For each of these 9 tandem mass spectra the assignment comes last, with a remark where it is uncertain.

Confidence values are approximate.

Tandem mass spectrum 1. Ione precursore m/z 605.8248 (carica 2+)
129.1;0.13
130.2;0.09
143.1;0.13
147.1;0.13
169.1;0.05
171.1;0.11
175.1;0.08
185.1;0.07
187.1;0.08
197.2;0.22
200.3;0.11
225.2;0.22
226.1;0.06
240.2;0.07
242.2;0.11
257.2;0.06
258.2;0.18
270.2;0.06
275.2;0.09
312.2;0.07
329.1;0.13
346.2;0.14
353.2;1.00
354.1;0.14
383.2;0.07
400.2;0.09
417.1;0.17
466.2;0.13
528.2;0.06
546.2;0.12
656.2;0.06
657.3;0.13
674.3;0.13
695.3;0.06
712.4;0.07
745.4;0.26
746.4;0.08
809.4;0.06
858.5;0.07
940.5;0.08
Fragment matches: 147.1 [y1]; 275.2 [y2]; 346.2 [y3]; 417.1 [y4]; 546.2 [y5]; 674.3 [y6]; 745.4 [y7]; 858.5 [y8]; 225.2 [b2]; 353.2 [b3]; 466.2 [b4]; 129.1 [y1-H2O]; 257.2 [y2-H2O]; 258.2 [y2-NH3]; 329.1 [y3-NH3]; 400.2 [y4-NH3]; 528.2 [y5-H2O]; 656.2 [y6-H2O]; 657.3 [y6-NH3]; 197.2 [a2]; 354.1 [b3 M+1]; 746.4 [y7 M+1]
Rank 1: (-17.03)-QLQLAQEAAQK
P(correct): 0.99

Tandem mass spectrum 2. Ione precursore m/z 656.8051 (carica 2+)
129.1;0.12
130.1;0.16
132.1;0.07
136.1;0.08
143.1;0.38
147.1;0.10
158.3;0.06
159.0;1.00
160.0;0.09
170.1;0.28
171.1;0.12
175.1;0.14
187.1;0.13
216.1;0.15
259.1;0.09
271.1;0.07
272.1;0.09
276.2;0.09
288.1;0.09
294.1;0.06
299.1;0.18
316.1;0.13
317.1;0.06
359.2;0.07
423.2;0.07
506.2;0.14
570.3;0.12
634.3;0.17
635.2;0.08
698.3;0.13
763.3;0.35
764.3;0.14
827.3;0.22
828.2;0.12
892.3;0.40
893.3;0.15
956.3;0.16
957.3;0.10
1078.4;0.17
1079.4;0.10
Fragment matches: 175.1 [y1]; 276.2 [y2]; 423.2 [y3]; 570.3 [y4]; 698.3 [y5]; 827.3 [y6]; 956.3 [y7]; 171.1 [b2]; 259.1 [y2-NH3]; 143.1 [a2]; 159.0 [imm(W)]; 828.2 [y6 M+1]; 957.3 [y7 M+1]
Rank 1: GIWEEQFM(+15.99)TR
P(correct): 0.99

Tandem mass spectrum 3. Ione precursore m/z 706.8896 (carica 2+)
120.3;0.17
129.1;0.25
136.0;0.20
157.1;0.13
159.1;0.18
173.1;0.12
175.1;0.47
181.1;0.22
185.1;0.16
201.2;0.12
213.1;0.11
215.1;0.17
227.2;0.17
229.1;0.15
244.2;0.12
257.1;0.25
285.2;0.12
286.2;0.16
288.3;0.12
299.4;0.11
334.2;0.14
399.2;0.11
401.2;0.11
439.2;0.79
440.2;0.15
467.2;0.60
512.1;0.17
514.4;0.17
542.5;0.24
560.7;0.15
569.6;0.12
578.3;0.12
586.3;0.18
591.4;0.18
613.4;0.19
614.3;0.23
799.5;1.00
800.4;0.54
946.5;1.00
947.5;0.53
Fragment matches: 175.1 [y1]; 288.3 [y2]; 514.4 [y4]; 613.4 [y5]; 799.5 [y7]; 946.5 [y8]; 542.5 [y9++]; 467.2 [b4]; 614.3 [b5]; 157.1 [y1-H2O]; 439.2 [a4]; 586.3 [a5]; 947.5 [y8 M+1]
Rank 1: (-17.03)-QFAHFGEVILIR
P(correct): 0.99

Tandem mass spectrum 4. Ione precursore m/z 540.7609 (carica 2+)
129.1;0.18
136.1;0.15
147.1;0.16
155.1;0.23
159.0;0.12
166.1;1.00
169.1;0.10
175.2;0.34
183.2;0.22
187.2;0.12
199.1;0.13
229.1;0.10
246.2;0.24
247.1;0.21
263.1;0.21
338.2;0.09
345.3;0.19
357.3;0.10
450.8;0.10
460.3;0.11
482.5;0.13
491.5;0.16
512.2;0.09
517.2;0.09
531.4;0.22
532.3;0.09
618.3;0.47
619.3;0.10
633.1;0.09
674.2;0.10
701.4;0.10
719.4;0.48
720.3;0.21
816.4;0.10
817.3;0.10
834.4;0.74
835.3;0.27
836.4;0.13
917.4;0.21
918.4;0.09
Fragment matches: 175.2 [y1]; 246.2 [y2]; 345.3 [y3]; 531.4 [y4]; 618.3 [y5]; 719.4 [y6]; 834.4 [y7]; 491.5 [y8++]; 247.1 [b2]; 701.4 [y6-H2O]; 229.1 [b2-H2O]; 159.0 [imm(W)]; 532.3 [y4 M+1]; 619.3 [y5 M+1]; 720.3 [y6 M+1]
Rank 1: VM(+15.99)DTSWVAR
P(correct): 0.99

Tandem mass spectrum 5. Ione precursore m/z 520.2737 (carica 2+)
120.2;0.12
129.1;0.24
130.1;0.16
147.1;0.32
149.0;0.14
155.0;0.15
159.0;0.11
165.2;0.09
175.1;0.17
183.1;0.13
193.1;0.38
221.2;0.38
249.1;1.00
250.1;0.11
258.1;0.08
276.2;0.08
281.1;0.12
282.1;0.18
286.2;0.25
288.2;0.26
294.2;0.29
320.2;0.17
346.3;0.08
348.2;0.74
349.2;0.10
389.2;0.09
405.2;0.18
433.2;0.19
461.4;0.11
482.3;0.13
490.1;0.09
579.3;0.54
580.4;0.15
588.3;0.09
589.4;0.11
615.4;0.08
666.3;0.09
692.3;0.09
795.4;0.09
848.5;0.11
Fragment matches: 147.1 [y1]; 294.2 [y2]; 482.3 [y4]; 579.3 [y5]; 692.3 [y6]; 249.1 [b2]; 348.2 [b3]; 461.4 [b4]; 615.4 [b6]; 129.1 [y1-H2O]; 276.2 [y2-H2O]; 221.2 [a2]; 320.2 [a3]; 120.2 [imm(F)]; 580.4 [y5 M+1]
Rank 1: (-17.03)-QHVIPGMFK
P(correct): 0.99

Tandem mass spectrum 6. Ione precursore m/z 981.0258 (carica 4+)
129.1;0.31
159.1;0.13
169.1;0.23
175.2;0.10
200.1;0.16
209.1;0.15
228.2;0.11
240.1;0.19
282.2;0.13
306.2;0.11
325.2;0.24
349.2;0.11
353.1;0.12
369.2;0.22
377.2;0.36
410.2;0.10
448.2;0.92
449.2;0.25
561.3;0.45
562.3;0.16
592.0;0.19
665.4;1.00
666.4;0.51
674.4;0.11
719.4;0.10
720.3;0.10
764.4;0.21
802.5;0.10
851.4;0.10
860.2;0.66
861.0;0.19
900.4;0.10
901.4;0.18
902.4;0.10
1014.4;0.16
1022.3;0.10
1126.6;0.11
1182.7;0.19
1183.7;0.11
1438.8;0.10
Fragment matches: 175.2 [y1]; 369.2 [y3]; 665.4 [y6]; 764.4 [y7]; 901.4 [y8]; 1182.7 [y11]; 592.0 [y11++]; 719.4 [y14++]; 860.2 [y17++]; 1022.3 [y20++]; 209.1 [b2]; 306.2 [b3]; 377.2 [b4]; 448.2 [b5]; 561.3 [b6]; 674.4 [b7]; 802.5 [b8]; 1126.6 [b12-H3PO4]; 349.2 [a4]; 449.2 [b5 M+1]; 562.3 [b6 M+1]; 666.4 [y6 M+1]; 902.4 [y8 M+1]; 1183.7 [y11 M+1]
Rank 1: (-17.03)-QPPAALIKPASS(+79.97)PPSQSASPVKPPSPGTPALHVPAKPPR
P(correct): 0.40
Other contenders: (-17.03)-QPPAALIKPASSPPSQSAS(+79.97)PVKPPSPGTPALHVPAKPPR 0.25; (-17.03)-QPPAALIKPAS(+79.97)SPPSQSASPVKPPSPGTPALHVPAKPPR 0.10; (-17.03)-QPPAALIKPASSPPS(+79.97)QSASPVKPPSPGTPALHVPAKPPR 0.05
These differ only in where the modification sits.

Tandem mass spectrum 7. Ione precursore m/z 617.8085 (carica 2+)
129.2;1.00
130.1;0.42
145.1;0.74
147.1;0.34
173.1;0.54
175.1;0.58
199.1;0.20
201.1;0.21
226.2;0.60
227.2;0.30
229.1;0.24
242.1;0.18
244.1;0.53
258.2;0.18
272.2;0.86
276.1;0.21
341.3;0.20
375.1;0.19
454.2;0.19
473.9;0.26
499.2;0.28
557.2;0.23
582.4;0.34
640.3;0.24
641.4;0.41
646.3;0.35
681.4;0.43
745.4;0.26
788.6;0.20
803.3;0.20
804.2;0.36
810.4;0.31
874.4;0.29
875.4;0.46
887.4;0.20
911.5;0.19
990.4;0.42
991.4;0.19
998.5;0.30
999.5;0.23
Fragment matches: 175.1 [y1]; 272.2 [y2]; 499.2 [y4]; 646.3 [y5]; 745.4 [y6]; 874.4 [y7]; 173.1 [b2]; 242.1 [b3-H2O]; 145.1 [a2]
Rank 1: TASTEVM(+15.99)QVPR
P(correct): 0.99

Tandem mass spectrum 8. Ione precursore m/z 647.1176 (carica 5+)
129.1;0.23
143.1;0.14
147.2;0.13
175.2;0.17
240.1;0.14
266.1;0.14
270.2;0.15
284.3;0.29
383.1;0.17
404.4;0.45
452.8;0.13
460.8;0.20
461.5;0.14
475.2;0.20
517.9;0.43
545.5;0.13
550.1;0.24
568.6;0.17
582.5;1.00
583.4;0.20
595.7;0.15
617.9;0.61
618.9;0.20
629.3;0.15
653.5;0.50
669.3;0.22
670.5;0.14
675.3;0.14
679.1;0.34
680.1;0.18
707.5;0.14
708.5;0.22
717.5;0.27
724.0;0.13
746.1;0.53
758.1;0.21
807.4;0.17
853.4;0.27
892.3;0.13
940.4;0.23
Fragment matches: 147.2 [y1]; 284.3 [y2]; 383.1 [y3]; 669.3 [y6]; 853.4 [y8]; 940.4 [y9]; 707.5 [y14++]; 758.1 [y15++]; 143.1 [b2++]; 550.1 [b4]; 807.4 [b6]; 404.4 [b6++]; 460.8 [b7++]; 517.9 [b8++]; 582.5 [b9++]; 617.9 [b10++]; 653.5 [b11++]; 717.5 [b12++]; 746.1 [b13++]; 266.1 [y2-H2O]; 892.3 [a7]; 129.1 [a1 or y1-H2O]; 679.1 [b5 or y13++]
Rank 1: RQQHEQLNEAAQGILTGPGDM(+15.99)SPSASQVHK selected as M+1
P(correct): 0.99

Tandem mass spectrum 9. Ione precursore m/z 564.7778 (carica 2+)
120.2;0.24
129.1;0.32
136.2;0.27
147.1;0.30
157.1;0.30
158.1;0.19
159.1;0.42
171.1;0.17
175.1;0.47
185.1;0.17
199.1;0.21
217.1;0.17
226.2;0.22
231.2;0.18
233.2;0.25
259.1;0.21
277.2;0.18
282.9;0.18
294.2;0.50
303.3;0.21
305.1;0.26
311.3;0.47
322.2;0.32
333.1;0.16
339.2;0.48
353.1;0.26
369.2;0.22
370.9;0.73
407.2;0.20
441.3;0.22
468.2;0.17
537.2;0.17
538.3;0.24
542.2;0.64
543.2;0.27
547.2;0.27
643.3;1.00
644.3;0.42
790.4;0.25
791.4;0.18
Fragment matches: 175.1 [y1]; 322.2 [y2]; 542.2 [y4]; 643.3 [y5]; 790.4 [y6]; 226.2 [b2]; 339.2 [b3]; 157.1 [y1-H2O]; 305.1 [y2-NH3]; 311.3 [a3]; 468.2 [b4-H2O or y3-NH3]; 120.2 [imm(F)]; 136.2 [imm(Y)]; 543.2 [y4 M+1]
Rank 1: (-17.03)-QNLFTGYFR
P(correct): 0.99

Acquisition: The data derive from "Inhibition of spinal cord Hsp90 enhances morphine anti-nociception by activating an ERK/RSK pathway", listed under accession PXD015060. The origin of the sample is Mus musculus. The experiment used Orbitrap Fusion Lumos as its mass spectrometer. Fragment tolerance: 0.5 m/z.